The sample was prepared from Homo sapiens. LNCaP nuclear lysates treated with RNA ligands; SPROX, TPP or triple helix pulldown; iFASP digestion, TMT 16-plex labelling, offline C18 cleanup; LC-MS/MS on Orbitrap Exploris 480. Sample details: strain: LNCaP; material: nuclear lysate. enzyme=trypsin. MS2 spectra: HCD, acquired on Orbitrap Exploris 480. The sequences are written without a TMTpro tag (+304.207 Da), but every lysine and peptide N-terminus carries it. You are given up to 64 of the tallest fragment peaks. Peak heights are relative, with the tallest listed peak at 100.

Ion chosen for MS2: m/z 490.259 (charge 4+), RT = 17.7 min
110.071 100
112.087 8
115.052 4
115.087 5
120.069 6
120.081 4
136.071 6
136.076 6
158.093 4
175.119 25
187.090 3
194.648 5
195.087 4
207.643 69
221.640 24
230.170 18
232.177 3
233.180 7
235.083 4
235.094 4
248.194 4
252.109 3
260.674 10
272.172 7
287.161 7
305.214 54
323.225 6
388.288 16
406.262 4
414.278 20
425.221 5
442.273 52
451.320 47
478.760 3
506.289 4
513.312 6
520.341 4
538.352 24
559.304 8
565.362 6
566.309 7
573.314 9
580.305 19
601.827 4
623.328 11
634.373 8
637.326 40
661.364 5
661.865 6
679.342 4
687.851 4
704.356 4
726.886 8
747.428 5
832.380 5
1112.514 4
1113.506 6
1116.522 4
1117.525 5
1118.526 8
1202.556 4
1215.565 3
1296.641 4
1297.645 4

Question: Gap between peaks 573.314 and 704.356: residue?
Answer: That is a gap of 131.042, so it matches methionine (M) (residue mass 131.040).

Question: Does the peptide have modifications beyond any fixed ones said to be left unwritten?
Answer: Yes, the peptide bears oxidation on M9.

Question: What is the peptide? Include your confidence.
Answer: HMMIRGENM(ox)SK [0.99]

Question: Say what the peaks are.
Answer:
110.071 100 Imm-H
112.087 8 Imm-R-NH3
115.052 4 unknown
115.087 5 unknown
120.069 6 unknown
120.081 4 unknown
136.071 6 unknown
136.076 6 unknown
158.093 4 unknown
175.119 25 unknown
187.090 3 unknown
194.648 5 unknown
195.087 4 unknown
207.643 69 unknown
221.640 24 b1++
230.170 18 unknown
232.177 3 unknown
233.180 7 unknown
235.083 4 unknown
235.094 4 unknown
248.194 4 unknown
252.109 3 unknown
260.674 10 y2-H2O++
272.172 7 unknown
287.161 7 b2++
305.214 54 cleaved tag
323.225 6 unknown
388.288 16 unknown
406.262 4 unknown
414.278 20 a1
425.221 5 b8+++
442.273 52 b1
451.320 47 y1
478.760 3 b5-NH3++
506.289 4 unknown
513.312 6 unknown
520.341 4 y2-H2O
538.352 24 y2
559.304 8 unknown
565.362 6 unknown
566.309 7 unknown
573.314 9 b2
580.305 19 b7++
601.827 4 unknown
623.328 11 unknown
634.373 8 unknown
637.326 40 b8++
661.364 5 unknown
661.865 6 unknown
679.342 4 unknown
687.851 4 unknown
704.356 4 b3
726.886 8 unknown
747.428 5 unknown
832.380 5 unknown
1112.514 4 unknown
1113.506 6 unknown
1116.522 4 unknown
1117.525 5 unknown
1118.526 8 unknown
1202.556 4 unknown
1215.565 3 unknown
1296.641 4 unknown
1297.645 4 unknown

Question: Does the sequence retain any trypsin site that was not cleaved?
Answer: The sequence shows 1: after R5.

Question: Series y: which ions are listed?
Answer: y1 and y2.

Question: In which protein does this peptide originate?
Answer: Asparagine--tRNA ligase, cytoplasmic (NARS1, O43776), residues 234 to 244.